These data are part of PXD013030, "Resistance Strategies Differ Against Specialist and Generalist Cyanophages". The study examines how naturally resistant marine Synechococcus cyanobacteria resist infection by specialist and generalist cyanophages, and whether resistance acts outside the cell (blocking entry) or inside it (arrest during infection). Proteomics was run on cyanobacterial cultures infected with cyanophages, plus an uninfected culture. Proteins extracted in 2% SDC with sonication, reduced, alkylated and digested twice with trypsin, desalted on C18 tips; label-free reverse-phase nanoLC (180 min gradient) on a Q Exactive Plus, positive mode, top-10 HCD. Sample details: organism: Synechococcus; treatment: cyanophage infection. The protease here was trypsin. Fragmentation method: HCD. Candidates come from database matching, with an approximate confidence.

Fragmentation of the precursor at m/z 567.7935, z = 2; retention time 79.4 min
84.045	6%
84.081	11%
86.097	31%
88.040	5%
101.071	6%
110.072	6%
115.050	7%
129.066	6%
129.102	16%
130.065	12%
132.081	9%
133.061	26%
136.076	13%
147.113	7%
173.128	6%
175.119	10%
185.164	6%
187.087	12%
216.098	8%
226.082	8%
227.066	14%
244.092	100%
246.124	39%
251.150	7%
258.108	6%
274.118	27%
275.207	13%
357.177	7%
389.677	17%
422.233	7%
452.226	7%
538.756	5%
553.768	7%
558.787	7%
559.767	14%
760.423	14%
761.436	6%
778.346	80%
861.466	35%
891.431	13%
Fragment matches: y1 = 147.113 | y2 = 275.207 | y7 = 760.423 | y8 = 861.466 | b2 = 274.118 | y1-H2O = 129.102 | y8-H2O 2+ = 422.233 | a2 = 246.124 | p-H2O 2+ = 558.787 | int. GEA = 258.108 | imm. E-H2O = 84.045 | imm. K-NH3 = 84.081 | imm. L/I = 86.097 | imm. D = 88.040
Rank 1: SWTGEALDKK
Match probability: 0.75
Neutral mass: 1133.572 Da